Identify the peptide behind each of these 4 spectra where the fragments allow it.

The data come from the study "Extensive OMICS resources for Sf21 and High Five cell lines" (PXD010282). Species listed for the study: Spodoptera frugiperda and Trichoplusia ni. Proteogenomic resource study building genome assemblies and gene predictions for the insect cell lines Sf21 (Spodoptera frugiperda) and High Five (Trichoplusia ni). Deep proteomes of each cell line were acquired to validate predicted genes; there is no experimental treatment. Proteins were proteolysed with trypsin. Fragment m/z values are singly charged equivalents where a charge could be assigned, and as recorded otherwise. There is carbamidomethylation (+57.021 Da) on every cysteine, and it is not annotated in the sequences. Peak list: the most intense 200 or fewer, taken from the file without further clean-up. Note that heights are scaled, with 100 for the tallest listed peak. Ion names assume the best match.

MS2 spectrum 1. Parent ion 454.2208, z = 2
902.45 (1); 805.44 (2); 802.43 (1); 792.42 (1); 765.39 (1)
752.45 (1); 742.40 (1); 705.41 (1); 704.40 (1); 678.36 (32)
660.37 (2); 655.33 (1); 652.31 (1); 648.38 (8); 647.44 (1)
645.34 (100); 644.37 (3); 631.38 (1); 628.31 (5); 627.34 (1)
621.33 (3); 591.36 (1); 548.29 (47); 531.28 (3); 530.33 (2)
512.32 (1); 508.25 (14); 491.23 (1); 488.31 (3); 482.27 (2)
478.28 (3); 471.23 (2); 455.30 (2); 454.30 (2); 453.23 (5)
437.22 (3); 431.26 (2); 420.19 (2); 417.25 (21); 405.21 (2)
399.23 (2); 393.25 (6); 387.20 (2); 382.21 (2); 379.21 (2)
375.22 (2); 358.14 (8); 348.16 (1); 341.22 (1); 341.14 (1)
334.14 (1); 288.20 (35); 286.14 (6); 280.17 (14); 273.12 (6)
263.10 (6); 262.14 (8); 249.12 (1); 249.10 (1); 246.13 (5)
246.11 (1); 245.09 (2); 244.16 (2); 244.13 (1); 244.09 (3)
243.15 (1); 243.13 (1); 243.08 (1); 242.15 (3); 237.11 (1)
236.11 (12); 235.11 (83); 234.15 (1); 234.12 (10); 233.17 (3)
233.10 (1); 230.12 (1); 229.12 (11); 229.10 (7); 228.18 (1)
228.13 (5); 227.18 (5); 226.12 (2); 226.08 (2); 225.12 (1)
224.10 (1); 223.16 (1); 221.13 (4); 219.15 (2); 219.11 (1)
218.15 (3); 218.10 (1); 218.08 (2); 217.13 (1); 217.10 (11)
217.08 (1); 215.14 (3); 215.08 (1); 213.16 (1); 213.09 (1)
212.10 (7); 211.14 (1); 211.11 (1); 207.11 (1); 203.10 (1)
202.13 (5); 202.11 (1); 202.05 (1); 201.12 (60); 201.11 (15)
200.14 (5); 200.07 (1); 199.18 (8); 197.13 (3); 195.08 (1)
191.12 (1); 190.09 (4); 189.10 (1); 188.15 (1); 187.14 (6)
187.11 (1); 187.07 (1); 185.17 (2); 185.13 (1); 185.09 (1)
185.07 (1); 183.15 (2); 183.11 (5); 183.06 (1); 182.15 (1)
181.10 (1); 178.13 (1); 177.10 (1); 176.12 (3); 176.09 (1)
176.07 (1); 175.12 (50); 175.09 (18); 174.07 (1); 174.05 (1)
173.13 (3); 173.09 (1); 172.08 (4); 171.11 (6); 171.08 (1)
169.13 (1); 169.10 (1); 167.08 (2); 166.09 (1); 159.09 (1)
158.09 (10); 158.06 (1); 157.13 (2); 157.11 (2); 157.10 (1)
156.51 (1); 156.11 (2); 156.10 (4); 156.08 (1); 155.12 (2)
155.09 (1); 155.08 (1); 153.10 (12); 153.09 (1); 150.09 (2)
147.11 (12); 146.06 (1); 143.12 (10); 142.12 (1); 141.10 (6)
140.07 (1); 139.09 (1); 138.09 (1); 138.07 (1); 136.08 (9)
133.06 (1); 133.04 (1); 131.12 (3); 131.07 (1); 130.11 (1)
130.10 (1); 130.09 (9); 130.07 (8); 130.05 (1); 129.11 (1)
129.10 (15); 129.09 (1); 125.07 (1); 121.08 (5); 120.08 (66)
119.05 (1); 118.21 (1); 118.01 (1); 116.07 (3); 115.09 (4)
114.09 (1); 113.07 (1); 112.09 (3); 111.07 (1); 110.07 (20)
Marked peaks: y1 +R 175.12, y2 +L 288.20, y3 +E 417.25, y4 +M 548.29, y5 +P 645.34, b2 +DF 263.10, y1-18 157.11, y1-17 158.09, y3-18 399.23, y5-17 628.31, b2-18 245.09, a2 235.11, internal PM-28 201.11, internal EL-28 215.14, internal EL-18 225.12, internal PM 229.10, internal EL 243.13, internal PME 358.14, internal PMEL 471.23, R-17 immonium 112.09, F immonium 120.08, R immonium 129.11, F immonium 13C 121.08, y1 13C 176.12, internal PM-28 13C 202.11, a2 13C 236.11, a2 13C2 237.11
Assignment: DFPMELR
Match probability: 85%
Close rivals: none found
Formula: C40H62N10O12S | Precursor mass error: +0.1 ppm

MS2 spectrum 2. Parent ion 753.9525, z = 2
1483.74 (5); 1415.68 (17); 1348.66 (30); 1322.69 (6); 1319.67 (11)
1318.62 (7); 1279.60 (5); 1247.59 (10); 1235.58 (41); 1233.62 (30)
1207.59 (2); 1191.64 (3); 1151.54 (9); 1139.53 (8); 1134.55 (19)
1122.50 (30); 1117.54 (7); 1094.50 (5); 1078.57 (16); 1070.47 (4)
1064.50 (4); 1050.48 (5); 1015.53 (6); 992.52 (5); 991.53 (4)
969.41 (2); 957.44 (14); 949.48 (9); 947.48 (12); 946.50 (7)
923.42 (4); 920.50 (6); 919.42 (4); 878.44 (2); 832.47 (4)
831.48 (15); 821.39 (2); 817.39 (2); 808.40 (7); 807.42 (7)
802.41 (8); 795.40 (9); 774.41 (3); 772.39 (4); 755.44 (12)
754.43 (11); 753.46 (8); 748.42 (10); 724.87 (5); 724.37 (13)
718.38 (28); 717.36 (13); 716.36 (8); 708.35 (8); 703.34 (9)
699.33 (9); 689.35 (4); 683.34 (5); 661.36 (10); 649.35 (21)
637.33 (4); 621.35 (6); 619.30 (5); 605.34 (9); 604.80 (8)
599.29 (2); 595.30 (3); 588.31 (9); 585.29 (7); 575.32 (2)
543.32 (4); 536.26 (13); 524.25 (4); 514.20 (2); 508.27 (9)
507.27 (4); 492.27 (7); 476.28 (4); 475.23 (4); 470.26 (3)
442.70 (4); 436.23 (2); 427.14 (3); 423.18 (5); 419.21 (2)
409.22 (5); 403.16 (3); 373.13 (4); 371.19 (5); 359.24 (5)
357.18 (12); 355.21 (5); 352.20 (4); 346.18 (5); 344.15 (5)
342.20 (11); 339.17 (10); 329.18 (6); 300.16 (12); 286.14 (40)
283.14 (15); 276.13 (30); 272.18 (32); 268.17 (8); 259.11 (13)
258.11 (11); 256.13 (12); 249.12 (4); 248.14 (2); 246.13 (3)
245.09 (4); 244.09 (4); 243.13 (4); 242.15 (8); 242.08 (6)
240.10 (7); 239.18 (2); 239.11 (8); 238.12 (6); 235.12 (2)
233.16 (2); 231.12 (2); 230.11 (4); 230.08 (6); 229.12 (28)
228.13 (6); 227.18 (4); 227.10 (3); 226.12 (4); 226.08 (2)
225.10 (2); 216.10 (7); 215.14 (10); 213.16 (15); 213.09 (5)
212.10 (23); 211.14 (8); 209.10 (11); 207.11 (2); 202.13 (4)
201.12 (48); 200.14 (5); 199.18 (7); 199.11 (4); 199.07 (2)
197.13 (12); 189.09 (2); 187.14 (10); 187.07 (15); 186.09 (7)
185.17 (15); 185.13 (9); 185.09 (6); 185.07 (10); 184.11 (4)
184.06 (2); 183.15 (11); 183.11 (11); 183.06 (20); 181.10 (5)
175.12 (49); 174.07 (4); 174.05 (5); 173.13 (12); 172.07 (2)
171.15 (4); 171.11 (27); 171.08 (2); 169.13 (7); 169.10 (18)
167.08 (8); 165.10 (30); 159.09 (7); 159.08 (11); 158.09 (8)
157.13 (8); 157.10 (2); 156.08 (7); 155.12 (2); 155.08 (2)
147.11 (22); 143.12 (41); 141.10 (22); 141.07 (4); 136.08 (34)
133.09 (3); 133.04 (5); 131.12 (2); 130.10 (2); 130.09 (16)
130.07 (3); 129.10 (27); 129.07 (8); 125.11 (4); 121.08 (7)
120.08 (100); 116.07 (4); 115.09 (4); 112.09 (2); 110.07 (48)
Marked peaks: no ion series assigned
Assignment: none found

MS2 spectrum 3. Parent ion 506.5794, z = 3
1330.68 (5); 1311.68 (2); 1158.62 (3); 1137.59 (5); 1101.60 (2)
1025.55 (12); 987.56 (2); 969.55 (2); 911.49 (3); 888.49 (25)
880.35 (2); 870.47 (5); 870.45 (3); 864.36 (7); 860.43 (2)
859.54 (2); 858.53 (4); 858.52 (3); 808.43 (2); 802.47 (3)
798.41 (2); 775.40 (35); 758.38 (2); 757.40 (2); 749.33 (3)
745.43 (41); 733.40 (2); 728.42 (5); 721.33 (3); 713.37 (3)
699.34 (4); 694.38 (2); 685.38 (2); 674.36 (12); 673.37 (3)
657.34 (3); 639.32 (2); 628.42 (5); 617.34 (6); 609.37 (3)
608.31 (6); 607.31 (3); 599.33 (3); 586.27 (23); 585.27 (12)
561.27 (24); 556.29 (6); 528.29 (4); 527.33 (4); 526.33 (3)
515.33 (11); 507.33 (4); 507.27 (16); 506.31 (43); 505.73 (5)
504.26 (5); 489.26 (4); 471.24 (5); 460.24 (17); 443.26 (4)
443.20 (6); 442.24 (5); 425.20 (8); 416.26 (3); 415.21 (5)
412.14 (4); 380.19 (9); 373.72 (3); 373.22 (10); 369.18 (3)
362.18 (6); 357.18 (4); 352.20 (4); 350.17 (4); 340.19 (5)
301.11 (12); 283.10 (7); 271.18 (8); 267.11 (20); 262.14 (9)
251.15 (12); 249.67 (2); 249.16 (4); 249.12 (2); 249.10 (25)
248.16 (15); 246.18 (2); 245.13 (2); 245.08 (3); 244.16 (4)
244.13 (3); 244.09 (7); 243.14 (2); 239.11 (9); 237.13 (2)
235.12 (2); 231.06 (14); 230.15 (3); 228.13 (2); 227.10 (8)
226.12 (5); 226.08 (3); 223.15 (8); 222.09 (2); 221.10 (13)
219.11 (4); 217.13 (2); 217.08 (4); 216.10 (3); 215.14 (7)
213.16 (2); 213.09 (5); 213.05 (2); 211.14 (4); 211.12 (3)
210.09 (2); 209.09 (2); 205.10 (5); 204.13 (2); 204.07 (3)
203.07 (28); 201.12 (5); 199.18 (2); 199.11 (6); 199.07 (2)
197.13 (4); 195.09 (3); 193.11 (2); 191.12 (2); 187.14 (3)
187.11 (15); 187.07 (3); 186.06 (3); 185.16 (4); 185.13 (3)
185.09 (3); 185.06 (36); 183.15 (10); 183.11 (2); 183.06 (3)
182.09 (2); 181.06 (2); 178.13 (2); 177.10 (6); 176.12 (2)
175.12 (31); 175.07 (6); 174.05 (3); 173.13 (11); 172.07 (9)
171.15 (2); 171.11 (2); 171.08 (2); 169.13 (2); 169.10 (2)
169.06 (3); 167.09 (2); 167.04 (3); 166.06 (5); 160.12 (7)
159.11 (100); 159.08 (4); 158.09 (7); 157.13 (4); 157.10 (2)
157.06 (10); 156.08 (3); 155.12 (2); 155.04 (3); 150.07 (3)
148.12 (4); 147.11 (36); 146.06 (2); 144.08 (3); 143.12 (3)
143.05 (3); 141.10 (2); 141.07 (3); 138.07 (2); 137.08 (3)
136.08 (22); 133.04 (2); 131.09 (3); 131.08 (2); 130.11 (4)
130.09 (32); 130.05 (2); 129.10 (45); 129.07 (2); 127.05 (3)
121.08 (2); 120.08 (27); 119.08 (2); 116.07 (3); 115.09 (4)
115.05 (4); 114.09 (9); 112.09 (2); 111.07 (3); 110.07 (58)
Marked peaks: y1 +K 147.11, y2 +T 248.16, y6 745.43, y6^2 373.22, y7 +I 858.52, y8 +E 987.56, y9 +N 1101.60, y10 +G 1158.62, b2 +DD 231.06, y1-18 129.10, y1-17 130.09, y2-18 230.15, y2-17^2 116.07, y8-18 969.55, b2-18 213.05, a2 203.07, R-17 immonium 112.09, F immonium 120.08, F immonium 13C 121.08, y1-18 13C 130.11, y1-17 13C 131.09, y1 13C 148.12, y2 13C 249.16, y6^2 13C 373.72
Assignment: DDEGNEIPRPFTK
Match probability: 85%
Close rivals: none found
Formula: C65H100N18O24 | Precursor mass error: +0.4 ppm

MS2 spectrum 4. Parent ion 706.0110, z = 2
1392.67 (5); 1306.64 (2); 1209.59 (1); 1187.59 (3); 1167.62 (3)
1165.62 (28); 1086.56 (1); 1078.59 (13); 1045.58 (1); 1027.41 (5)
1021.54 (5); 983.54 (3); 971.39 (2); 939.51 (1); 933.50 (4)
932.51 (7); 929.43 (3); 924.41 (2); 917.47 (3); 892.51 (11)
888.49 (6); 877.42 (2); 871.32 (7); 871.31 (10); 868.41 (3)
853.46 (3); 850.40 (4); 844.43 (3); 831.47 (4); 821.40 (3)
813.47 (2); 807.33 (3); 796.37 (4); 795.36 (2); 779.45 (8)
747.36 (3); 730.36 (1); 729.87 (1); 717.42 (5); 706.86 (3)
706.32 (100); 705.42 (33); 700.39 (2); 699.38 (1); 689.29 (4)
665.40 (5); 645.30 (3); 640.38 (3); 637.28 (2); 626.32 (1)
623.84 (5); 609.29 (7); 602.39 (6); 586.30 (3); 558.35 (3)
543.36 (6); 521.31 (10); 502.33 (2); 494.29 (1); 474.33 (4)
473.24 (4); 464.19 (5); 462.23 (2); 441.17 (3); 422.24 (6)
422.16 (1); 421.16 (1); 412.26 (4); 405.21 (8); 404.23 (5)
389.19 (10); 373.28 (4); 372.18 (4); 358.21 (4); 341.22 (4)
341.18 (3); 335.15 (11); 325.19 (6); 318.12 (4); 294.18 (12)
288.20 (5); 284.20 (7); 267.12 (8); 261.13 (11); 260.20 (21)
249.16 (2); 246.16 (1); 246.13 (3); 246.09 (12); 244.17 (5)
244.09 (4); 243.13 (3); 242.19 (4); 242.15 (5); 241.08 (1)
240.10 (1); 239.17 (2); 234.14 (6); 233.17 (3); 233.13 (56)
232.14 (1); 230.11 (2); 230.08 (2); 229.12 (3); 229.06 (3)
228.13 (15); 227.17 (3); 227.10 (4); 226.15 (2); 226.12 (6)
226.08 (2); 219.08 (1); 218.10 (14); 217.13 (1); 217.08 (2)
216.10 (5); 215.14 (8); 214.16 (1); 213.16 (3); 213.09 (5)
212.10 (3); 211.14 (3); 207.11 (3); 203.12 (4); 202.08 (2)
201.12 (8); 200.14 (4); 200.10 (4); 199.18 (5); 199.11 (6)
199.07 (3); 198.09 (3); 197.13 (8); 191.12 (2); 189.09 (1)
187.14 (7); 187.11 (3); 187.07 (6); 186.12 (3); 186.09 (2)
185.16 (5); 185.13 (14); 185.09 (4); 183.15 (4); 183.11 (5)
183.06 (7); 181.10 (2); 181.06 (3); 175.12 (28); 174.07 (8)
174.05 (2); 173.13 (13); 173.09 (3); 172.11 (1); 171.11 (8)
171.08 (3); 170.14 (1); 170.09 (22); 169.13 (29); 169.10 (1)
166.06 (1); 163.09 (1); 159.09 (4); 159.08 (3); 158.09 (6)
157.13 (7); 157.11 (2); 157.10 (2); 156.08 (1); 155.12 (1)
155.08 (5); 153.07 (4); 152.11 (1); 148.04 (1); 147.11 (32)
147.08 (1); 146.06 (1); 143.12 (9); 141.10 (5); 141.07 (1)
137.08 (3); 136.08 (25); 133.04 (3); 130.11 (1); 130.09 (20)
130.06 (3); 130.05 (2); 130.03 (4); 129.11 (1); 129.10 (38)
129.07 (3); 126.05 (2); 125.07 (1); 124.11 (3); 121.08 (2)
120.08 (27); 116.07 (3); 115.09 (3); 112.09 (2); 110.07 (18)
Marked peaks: no ion series assigned
Assignment: unidentified